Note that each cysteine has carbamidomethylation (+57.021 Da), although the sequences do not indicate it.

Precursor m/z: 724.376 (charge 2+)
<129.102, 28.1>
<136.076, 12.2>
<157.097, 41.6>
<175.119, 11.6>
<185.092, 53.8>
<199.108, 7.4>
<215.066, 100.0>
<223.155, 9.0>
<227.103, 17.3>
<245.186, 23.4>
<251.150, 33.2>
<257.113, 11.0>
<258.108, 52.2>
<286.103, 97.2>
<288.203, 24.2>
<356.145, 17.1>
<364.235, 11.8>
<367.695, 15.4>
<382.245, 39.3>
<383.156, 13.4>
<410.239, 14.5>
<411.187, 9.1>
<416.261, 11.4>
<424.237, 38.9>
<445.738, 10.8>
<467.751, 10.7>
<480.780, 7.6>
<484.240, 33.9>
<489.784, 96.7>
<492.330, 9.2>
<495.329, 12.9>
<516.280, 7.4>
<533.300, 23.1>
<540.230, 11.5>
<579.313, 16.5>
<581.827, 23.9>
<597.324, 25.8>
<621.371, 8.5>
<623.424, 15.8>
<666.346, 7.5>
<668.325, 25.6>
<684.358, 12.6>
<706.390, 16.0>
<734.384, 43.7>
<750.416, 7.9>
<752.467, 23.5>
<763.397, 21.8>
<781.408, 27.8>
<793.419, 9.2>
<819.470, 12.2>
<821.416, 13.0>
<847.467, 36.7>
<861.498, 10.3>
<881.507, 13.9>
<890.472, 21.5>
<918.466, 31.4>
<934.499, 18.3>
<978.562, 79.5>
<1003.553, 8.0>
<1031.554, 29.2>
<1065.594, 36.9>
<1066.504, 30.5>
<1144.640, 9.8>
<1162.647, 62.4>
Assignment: [+42.0106]-GDAPSPEEKLHLI (confidence 99%)
Molecular formula: C64H102N16O22; Theoretical neutral mass: 1446.7355 Da; Intensity explained: 69%; Protein: Tyrosine--tRNA ligase, cytoplasmic (YARS1, P54577); Organism: Homo sapiens; Measured neutral mass: 1446.737 Da; Residues the ladder does not order: G1-D2
Marked peaks: b2 at 215.066, b3 at 286.103, y8++ at 489.784, y8 at 978.562, y10 at 1162.647, int(PS) at 185.092, a3 at 258.108, int(PEEKLH) at 734.384, int(PS-CO) at 157.097, y3 at 382.245, y9 at 1065.594, int(PEEK) at 484.240, int(LH) at 251.150, b10 at 1066.504, int(PEEKL) at 597.324, int(PSPEEK) at 668.325, y10++ at 581.827, y6 at 752.467, y2 at 245.186, y9++ at 533.300, int(PE) at 227.103, int(PEE) at 356.145, y5 at 623.424, y7 at 881.507, b4 at 383.156, y4 at 495.329, y3-H2O at 364.235, int(PSPEE) at 540.230, y10-H2O at 1144.640, int(KLHL) at 492.330, int(PSPE) at 411.187, int(LH-CO) at 223.155, y8-H2O++ at 480.780, y12-NH3++ at 666.346, int(PE-CO) at 199.108

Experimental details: The sample under study is from Homo sapiens. Fragmentation = HCD.